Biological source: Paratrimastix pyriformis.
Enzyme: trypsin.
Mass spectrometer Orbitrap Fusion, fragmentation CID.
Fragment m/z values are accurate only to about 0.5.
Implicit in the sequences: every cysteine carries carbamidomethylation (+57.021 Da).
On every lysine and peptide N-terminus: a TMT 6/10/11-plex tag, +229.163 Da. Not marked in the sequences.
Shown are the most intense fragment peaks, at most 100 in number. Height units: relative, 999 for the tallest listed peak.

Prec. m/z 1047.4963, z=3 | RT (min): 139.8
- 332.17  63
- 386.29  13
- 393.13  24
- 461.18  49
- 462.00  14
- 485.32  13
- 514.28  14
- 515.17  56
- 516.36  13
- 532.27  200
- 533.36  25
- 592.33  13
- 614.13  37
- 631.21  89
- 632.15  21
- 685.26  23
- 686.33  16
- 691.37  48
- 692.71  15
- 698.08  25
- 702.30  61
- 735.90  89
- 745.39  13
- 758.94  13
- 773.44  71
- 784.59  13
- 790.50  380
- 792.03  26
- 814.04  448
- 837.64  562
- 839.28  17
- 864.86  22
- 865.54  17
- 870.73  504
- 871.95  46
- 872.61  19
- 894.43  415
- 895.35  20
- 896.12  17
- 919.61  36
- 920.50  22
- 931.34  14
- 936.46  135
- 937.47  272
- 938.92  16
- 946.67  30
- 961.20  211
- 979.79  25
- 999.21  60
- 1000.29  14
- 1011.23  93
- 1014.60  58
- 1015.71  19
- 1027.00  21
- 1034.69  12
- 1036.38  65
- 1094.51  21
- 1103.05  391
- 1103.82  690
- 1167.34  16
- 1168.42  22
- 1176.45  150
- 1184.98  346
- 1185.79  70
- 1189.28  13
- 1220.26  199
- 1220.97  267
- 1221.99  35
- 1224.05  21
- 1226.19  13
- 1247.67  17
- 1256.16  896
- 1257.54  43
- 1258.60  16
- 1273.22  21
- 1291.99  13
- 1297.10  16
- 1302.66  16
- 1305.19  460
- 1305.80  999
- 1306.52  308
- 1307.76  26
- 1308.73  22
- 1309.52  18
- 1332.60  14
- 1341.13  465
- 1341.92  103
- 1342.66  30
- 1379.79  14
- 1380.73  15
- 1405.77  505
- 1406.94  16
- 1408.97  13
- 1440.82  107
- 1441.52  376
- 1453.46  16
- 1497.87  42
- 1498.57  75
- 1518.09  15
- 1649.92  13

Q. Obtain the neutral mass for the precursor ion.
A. 3139.467 Da [(m/z − 1.00728) × 3].

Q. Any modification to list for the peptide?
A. Yes, the peptide has oxidation on M8.

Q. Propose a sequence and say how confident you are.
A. YAQVVPEM[+15.9949]TDHPDYEAIYAAVAEANQ
Posterior probability: 0.99

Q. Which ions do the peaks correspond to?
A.
332.17: y_3
393.13: b_1
461.18: y_4
462.00: y_4 iso1
515.17: y_5-NH3
516.36: y_5-NH3 iso1
532.27: y_5
533.36: y_5 iso1
631.21: y_6
632.15: y_6 iso1
685.26: y_7-NH3
691.37: b_4
702.30: y_7
790.50: b_5
864.86: b_13^2+
936.46: y_9
937.47: b_14-H2O^2+
946.67: b_14^2+
1011.23: b_15^2+
1103.05: b_17^2+
1176.45: y_21^2+
1184.98: b_18^2+
1220.26: b_19^2+
1305.19: b_21^2+
1341.13: b_22^2+
1440.82: b_24^2+
1497.87: b_25^2+

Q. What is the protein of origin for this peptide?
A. Thiol peroxidase (PAPYR_3549, A0ABQ8UNY7), residues 146 to 171.

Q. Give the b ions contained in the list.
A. b1, b4, b5, b13, b14, b15, b17, b18, b19, b21, b22, b24 and b25.

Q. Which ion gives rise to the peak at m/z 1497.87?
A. At m/z 1497.87: b_25^2+, corresponding to the first 25 residues (YAQVVPEMTDHPDYEAIYAAVAEAN), charge 2+.